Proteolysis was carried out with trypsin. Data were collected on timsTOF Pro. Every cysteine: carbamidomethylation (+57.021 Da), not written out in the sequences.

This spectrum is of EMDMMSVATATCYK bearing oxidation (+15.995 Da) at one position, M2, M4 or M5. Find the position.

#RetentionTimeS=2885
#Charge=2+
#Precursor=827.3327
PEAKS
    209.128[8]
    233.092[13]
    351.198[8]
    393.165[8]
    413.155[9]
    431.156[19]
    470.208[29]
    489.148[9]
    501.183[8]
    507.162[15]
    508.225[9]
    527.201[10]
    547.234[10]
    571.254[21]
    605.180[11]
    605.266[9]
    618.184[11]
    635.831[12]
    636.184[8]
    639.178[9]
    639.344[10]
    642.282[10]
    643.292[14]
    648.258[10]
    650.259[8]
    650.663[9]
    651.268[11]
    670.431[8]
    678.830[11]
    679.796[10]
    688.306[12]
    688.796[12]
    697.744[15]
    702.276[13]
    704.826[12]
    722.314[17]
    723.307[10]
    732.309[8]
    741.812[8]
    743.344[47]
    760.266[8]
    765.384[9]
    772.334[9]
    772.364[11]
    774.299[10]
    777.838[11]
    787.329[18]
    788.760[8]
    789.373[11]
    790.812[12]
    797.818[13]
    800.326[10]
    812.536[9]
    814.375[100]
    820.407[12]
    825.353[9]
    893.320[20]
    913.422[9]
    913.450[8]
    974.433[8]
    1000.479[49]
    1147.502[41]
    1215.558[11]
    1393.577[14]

The peptide is EMDMM[+15.9949]SVATATCYK; the site is M5. Ion(s) b4 at 507.162 and y10 at 1147.502: match for M5, no match for M4. M5, not M2, is consistent with b4 at 507.162, y10 at 1147.502 and y12 at 1393.577.

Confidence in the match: 0.99
Peak assignments: 233.09 -> a2 | 470.21 -> y3 | 489.15 -> b4-H2O | 507.16 -> b4 | 571.25 -> y4 | 636.18 -> b5-H2O | 642.28 -> y5 | 743.34 -> y6 | 814.38 -> y7 | 893.32 -> b8-H2O | 913.45 -> y8 | 1000.48 -> y9 | 1147.50 -> y10 | 1393.58 -> y12